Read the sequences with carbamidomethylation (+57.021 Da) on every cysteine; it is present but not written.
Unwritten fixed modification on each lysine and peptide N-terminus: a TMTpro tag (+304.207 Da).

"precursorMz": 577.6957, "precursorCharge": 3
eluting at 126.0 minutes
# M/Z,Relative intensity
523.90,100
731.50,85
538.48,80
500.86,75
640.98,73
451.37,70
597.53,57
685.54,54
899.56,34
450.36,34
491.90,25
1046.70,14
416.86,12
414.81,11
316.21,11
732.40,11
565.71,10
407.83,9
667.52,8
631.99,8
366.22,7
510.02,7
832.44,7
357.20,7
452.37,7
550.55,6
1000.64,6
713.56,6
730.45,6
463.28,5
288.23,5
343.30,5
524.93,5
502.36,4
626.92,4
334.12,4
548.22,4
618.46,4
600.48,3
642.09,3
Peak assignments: y3²⁺ at 343.30, b5²⁺ at 414.81, y4²⁺ at 416.86, b6²⁺ at 450.36, y1 at 451.37, y6-H2O²⁺ at 491.90, y6²⁺ at 500.86, b7²⁺ at 523.90, y2 at 538.48, b8²⁺ at 597.53, b3-H2O at 600.48, b3 at 618.46, b9-H2O²⁺ at 631.99, b9²⁺ at 640.98, y3-H2O at 667.52, y3 at 685.54, b4-H2O at 713.56, b4 at 731.50, b4+i at 732.40, y4 at 832.44, b6 at 899.56, y6 at 1000.64, b7 at 1046.70
Assignment: LVTIPAFFSK - 0.99
Mods: only the fixed ones; Calculated mass: 1730.0628 Da; Bonds covered: 7 of 9; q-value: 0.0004; Protein: Short-wave-sensitive opsin 1 (Opn1sw, P51491); Measured neutral mass: 1730.065 Da; Stretches of unproven order: L1-T3

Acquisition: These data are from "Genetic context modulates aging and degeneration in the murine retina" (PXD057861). Organism: Mus musculus. Half retinas extracted in methanol:acetonitrile:water, protein pellets resolubilized, reduced, alkylated, trypsin digested, C18 cleaned, TMTpro 16-plex labelled with pooled carrier; nanoLC 180 min on Orbitrap Eclipse with FAIMS, SPS MS3 real-time search, positive mode. Experimental condition: material: retina; mixed conditions: nine mouse strains at 4, 12 and 18 months, both sexes, plus pooled carrier channel. Protein digestion was performed with trypsin. Peptides were fragmented with CID and the spectra were recorded on Orbitrap Eclipse. Fragment m/z values are accurate only to about 0.5.